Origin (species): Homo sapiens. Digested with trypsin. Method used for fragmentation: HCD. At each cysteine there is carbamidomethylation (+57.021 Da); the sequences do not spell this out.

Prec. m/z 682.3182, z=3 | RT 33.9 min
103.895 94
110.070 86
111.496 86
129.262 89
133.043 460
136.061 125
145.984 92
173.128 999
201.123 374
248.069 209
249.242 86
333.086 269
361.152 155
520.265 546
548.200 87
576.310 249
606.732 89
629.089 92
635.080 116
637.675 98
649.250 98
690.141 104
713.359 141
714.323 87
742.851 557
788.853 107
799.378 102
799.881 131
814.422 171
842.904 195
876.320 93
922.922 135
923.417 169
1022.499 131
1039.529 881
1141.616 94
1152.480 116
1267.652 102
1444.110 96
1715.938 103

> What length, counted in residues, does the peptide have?
18 residues in total.

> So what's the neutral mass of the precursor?
2043.933 Da, from (m/z − 1.00728) × 3.

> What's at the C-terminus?
That is arginine (R).

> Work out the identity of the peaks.
- 110.070: imm. H
- 133.043: imm. C(cam)
- 173.128: a2
- 201.123: b2
- 248.069: int. CS
- 333.086: int. GCD
- 361.152: b3
- 520.265: y9^2+
- 576.310: y5
- 713.359: y6
- 742.851: y13^2+
- 799.378: y14^2+
- 799.881: y14^2+ 13C
- 814.422: y7
- 842.904: y15^2+
- 922.922: y16^2+
- 923.417: y16^2+ 13C
- 1022.499: y9-NH3
- 1039.529: y9
- 1267.652: y11

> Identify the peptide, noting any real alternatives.
SICSLGCDLPQTHSLSNR
Certainty: 90%
Other possibilities: -